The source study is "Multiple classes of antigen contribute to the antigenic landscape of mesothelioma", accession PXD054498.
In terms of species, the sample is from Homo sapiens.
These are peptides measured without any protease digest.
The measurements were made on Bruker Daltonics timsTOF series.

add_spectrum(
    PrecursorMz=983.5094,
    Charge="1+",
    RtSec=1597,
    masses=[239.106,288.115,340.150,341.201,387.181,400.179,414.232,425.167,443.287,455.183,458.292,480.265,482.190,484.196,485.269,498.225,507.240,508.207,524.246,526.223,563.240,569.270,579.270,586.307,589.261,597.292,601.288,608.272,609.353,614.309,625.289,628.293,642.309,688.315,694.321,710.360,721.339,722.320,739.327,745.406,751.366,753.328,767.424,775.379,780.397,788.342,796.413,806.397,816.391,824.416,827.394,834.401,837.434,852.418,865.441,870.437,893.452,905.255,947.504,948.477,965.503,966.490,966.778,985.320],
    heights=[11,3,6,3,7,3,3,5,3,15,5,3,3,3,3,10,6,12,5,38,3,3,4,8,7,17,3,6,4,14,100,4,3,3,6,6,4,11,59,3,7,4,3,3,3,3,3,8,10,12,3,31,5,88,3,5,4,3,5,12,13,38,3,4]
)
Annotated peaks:
458.29  y4
745.41  y7
239.11  b2
340.15  b3
455.18  b4
526.22  b5
625.29  b6
739.33  b7
852.42  b8
865.44  y8-NH3
508.21  b5-H2O
721.34  b7-H2O
722.32  b7-NH3
834.40  b8-H2O
498.23  a5
597.29  a6
824.42  a8
965.50  prec-H2O
966.49  prec-NH3
288.12  internal-TDA
387.18  internal-TDAV
400.18  internal-DAVN
425.17  internal-HTDA
Top candidate: THTDAVNLL [99%]
PTMs: none | Calculated monoisotopic mass: 982.5084 Da | Intensity explained: 72% | From protein: Tyrosine-protein phosphatase non-receptor type 13 (PTPN13, Q12923) | Taxon: Homo sapiens | Precursor neutral mass: 982.502 Da | Order not fixed by the main ion series: T1-H2